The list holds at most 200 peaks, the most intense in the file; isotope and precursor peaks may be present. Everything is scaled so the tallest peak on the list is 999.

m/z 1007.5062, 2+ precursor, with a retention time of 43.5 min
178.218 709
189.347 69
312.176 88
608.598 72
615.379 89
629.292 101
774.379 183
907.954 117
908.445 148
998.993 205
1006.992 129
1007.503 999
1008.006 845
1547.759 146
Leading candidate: AQGPLPNQHSLK(gg)GMEHR
How sure: probable, 90%
Modified residues: a diglycine remnant of ubiquitin on K12 | Calculated monoisotopic mass: 2012.9963 Da | Error: +0.8 ppm | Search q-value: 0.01 | Source protein: Angiomotin (AMOT, Q4VCS5) | Position in protein: 220-236 | Observed mass: 2012.998 Da
Fragment annotation: y2+ at 312.176 | y5+ at 629.292 | y12++ at 774.379 | y15++ at 907.954 | p-NH3++ at 998.993 | p++ at 1007.503 | p++ isotope at 1008.006 | y12+ at 1547.759

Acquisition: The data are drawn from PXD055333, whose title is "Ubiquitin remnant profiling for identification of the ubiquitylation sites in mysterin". The origin of the sample is Homo sapiens. The sample: strain: HEK293T; material: cells; genotype: mysterin RING finger mutant (H4014N) overexpression; extract: K-ε-GG ubiquitin remnant peptide enrichment. Proteins were proteolysed with trypsin. Mass spectrometer Orbitrap Fusion Lumos, fragmentation HCD.